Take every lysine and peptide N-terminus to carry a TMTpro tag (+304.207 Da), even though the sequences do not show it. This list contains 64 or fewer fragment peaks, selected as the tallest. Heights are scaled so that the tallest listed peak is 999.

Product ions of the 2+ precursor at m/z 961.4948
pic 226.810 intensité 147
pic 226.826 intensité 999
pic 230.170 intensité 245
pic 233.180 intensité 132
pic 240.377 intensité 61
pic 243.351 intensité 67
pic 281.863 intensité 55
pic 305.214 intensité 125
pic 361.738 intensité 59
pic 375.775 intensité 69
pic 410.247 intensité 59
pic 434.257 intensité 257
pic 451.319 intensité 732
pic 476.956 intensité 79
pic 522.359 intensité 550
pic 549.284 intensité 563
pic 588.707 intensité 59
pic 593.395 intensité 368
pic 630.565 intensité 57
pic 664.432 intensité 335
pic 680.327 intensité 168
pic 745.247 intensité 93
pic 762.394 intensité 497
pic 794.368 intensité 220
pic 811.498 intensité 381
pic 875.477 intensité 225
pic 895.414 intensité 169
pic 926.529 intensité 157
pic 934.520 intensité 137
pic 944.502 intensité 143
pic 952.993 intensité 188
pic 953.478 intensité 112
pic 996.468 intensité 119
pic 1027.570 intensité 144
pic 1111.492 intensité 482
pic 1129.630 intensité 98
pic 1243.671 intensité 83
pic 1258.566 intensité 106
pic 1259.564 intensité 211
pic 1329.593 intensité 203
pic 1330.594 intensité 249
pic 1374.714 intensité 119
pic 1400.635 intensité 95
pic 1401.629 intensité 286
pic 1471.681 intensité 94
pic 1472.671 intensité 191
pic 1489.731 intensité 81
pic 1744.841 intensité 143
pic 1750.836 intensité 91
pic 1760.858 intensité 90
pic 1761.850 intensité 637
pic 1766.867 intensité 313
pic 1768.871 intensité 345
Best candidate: EDMNTTDFAAAK
Confidence: very strong
Modifications: only the fixed ones | Chemical formula: C70[13C]14H134N16[15N]4O28S | From protein: Uncharacterized protein (Bd2030, Q6MLI0) | Location: 242-253 | Species: Bdellovibrio bacteriovorus
Annotation: 305.214 tag ion | 434.257 b1 | 451.319 y1 | 522.359 y2 | 549.284 b2 | 593.395 y3 | 664.432 y4 | 680.327 b3 | 794.368 b4 | 811.498 y5 | 895.414 b5 | 926.529 y6 | 952.993 precursor-17^2 | 996.468 b6 | 1027.570 y7 | 1111.492 b7 | 1258.566 b8 | 1329.593 b9 | 1330.594 b9 13C | 1400.635 b10 | 1471.681 b11

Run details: The sample originates from Bdellovibrio bacteriovorus HD100. Experimental condition: strain: HD100 and K-12 MG1655; material: cell pellet; genotype: wild type; medium: Ca/HEPES buffer. Digestion of the proteins employed trypsin. The mass spectrometer was Orbitrap Fusion Lumos.